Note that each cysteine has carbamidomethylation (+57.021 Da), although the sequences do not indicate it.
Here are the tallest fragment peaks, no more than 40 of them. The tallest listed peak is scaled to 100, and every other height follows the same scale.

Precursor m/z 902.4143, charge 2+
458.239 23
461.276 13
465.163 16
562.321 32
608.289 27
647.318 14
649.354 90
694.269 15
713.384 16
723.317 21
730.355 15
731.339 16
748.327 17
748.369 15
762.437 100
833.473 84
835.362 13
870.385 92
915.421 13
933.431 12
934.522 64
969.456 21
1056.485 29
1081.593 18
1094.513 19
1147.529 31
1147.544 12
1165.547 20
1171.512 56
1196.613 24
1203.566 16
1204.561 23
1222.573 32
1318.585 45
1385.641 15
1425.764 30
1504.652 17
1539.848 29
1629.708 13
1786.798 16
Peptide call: IAN(+0.98)WFDSVFDSASESK
Certainty: 70%
Competing matches: IANWFDSVFDSASESK via the M+1 peak (25%)
Measured neutral mass: 1802.814 Da
Annotated peaks (best match):
y8	870.385
y11	1171.512
y12	1318.585
y10	1056.485
y6	608.289
y9	969.456
y7	723.317
y13	1504.652
b6	748.327
b7	835.362

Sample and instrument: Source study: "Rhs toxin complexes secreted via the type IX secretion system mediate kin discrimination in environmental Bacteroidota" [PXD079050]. The origin of the sample is Chryseobacterium nematophagum. Sample conditions: material: culture supernatant (secreted proteins); genotype: wild type; time: overnight culture; extract: TCA precipitation. Proteolysis was carried out with trypsin. MS instrument: timsTOF HT.